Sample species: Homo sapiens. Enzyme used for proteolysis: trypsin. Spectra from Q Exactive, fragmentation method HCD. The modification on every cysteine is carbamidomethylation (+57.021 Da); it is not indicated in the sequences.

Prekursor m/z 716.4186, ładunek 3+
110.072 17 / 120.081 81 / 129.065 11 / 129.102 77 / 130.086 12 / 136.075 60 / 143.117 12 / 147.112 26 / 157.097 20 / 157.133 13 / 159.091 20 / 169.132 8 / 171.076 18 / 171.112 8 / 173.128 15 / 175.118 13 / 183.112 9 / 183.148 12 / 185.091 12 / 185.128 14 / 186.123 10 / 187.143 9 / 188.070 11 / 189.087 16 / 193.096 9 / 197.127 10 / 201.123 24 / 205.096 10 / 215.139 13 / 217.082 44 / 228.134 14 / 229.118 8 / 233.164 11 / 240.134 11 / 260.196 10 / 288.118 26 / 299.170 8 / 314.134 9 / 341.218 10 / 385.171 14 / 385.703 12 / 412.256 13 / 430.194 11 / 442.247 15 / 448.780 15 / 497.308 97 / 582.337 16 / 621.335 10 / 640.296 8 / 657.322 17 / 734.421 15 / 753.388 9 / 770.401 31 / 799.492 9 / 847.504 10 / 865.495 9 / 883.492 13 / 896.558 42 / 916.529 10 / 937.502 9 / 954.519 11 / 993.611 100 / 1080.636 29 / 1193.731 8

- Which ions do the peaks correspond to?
  147.112 -> y1; 260.196 -> y2; 187.143 -> y3^2; 799.492 -> y7; 896.558 -> y8; 448.780 -> y8^2; 993.611 -> y9; 497.308 -> y9^2; 1080.636 -> y10; 1193.731 -> y11; 217.082 -> b2; 288.118 -> b3; 430.194 -> b5; 657.322 -> b7; 770.401 -> b8; 883.492 -> b9; 954.519 -> b10; 129.102 -> y1-18; 130.086 -> y1-17; 640.296 -> b7-17; 753.388 -> b8-17; 865.495 -> b9-18; 937.502 -> b10-17; 189.087 -> a2; 157.097 -> int SP-28; 157.133 -> int AL-28; 173.128 -> int LS-28; 183.112 -> int LS-18; 185.091 -> int SP; 185.128 -> int AL; 201.123 -> int LS; 228.134 -> int LN; 299.170 -> int ALN; 341.218 -> int LNI; 412.256 -> int ALNI; 621.335 -> int PPAQNL

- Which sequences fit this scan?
  TDAAALNILALSPPAQNLLLK
Assignment confidence: 99%